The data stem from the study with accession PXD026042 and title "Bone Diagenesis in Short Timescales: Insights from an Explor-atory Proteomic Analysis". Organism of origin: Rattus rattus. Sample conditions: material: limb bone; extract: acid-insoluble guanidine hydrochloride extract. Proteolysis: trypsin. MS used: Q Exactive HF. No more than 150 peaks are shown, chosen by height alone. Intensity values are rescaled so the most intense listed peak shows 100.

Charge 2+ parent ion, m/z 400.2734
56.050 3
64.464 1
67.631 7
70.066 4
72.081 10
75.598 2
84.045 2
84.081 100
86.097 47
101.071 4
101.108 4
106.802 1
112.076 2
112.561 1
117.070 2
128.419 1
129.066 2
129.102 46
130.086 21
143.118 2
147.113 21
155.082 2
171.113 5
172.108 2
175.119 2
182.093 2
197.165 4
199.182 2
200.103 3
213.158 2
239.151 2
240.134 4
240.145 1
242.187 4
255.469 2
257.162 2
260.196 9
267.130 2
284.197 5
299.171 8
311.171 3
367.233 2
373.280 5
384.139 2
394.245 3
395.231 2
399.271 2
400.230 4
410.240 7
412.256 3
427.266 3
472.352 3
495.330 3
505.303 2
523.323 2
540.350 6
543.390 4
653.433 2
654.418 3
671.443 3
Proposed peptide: KQAVLLK
Match confidence: 0.99
Cleavages seen: 6 of 6
Source protein: Complement component C9 (C9, Q62930)
Location: 443-449
Fragment assignments: 84.081 (imm(K-NH3)), 86.097 (imm(L/I)), 129.102 (y1-H2O), 147.113 (y1), 130.086 (y1-NH3), 72.081 (imm(V)), 260.196 (y2), 299.171 (internal QAV), 410.240 (b4-NH3), 540.350 (b5), 284.197 (internal AVL), 373.280 (y3), 240.134 (b2-NH3), 543.390 (y5), 101.071 (imm(Q)), 101.108 (a1), 242.187 (y2-H2O), 311.171 (b3-NH3), 654.418 (y6-NH3), 412.256 (internal QAVL), 671.443 (y6), 472.352 (y4), 427.266 (b4), 257.162 (b2), 399.271 (a4), 653.433 (b6), 84.045 (imm(Q-NH3)), 523.323 (b5-NH3), 239.151 (b2-H2O)